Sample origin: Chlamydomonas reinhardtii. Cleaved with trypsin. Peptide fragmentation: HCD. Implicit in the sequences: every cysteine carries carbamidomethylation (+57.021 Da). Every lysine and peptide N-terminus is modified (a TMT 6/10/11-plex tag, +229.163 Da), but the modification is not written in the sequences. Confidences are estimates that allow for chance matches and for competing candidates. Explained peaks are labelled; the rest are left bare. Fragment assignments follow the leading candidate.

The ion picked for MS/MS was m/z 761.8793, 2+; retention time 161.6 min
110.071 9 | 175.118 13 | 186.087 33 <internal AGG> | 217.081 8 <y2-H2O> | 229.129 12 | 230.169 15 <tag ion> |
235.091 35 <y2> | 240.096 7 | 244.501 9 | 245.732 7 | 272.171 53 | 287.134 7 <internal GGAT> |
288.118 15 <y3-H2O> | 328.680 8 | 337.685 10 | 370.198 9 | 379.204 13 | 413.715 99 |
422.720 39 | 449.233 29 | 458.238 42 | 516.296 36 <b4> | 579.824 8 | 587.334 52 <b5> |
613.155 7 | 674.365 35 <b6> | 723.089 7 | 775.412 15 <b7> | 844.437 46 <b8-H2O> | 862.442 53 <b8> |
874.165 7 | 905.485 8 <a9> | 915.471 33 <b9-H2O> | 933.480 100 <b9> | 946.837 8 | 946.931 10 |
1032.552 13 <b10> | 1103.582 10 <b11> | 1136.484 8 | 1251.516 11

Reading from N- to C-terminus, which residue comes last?
Residue: aspartate (D).

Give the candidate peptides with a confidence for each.
GGTAASTSAVAGGATD
Probability: 0.99

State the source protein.
IQCH-like ATP-grasp domain-containing protein (CHLRE_10g440950v5, A0A2K3DAH7), residues 709 to 724.

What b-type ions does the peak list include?
b4, b5, b6, b7, b8, b9, b10 and b11.

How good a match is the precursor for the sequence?
The theoretical m/z is 761.8810, which gives an error of -2.2 ppm.

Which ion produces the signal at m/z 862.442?
The annotation at m/z 862.442 is b8, which stands for the first 8 residues (GGTAASTS), charge 1+.